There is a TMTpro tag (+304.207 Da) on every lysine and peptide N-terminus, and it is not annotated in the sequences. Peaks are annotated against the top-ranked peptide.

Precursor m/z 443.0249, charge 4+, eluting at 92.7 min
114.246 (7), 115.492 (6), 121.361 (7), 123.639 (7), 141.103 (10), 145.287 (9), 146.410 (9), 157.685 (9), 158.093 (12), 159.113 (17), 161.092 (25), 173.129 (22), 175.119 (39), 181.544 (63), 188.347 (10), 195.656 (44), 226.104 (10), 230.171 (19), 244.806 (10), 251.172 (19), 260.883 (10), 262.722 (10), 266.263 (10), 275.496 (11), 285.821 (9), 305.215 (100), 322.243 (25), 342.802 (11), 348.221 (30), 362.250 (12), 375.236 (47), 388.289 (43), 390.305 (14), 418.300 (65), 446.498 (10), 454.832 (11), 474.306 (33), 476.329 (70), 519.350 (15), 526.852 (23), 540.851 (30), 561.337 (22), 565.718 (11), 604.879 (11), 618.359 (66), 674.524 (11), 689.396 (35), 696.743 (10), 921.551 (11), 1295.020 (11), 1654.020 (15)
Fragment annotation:
cleaved tag	305.215
b3^2+	476.329
y6	618.359
b1	418.300
y3	375.236
y1	175.119
y7	689.396
y4	474.306
b4^2+	540.851
y5	561.337
b2	519.350
a1	390.305
y1-NH3	158.093
b6^2+	604.879
Hits:
  ITKEAGSVSLR (very strong, 99%)
Modified residues: only the fixed ones | Error: +0.1 ppm | Share of listed intensity explained: 49% | Organism: Mus musculus | Observed mass: 1768.070 Da

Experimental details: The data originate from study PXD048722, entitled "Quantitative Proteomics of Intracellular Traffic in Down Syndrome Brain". The sample was obtained from Mus musculus. Experimental condition: strain: Ts65Dn x B6C3F1 offspring; material: cerebral cortex synaptic fraction; extract: Triton-insoluble synaptic fraction. The proteins were cleaved with trypsin. Instrument used: Orbitrap Fusion.